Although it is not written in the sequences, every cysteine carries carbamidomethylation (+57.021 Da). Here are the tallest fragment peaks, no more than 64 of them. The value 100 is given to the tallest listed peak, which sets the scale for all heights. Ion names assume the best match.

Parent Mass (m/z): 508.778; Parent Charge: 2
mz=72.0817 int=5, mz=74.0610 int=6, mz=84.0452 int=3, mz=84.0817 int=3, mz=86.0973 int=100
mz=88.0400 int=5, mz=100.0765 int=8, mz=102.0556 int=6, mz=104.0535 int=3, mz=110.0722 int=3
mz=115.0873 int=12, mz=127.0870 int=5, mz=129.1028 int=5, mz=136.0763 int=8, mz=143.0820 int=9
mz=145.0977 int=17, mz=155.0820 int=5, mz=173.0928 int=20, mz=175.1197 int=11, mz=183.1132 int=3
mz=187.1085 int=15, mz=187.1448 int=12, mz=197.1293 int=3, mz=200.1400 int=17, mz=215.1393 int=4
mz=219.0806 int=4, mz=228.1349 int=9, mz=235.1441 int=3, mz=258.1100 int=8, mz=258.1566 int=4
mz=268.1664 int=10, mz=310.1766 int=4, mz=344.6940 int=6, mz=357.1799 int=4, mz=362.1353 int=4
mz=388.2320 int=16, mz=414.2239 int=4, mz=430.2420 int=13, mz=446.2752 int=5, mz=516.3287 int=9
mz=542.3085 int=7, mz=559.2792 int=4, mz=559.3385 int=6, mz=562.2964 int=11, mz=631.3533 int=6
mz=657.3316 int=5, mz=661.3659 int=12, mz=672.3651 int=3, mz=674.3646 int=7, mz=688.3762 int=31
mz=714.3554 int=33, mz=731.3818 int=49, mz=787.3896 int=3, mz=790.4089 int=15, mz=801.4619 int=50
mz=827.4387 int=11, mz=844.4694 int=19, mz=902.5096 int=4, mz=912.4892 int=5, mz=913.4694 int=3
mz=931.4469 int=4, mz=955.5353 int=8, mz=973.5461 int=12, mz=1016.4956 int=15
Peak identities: immonium L/I (86.0973); y7 (688.3762); a2 (200.1400); y1 (175.1197); b2 (228.1349); y7^2 (344.6940); immonium T (74.0610); y6 (631.3533); y9 (902.5096)
Best hit: NLTGTIAGNR
Chance of being right: 0.15
Other candidates: [Carbamyl]-EALTQAGKR, probability 0.15
Different peptides fit this precursor.
Measured neutral mass: 1015.541 Da

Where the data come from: Species sampled: Enterobacter cloacae. Experimental condition: strain: ATCC 23355; material: cell lysate; extract: streptavidin enrichment of click-labelled proteins. The digesting enzyme was trypsin. Instrument: Q Exactive Plus. Peaks come from MaxQuant's processed lists, in which most multiply charged fragments are given as 1+.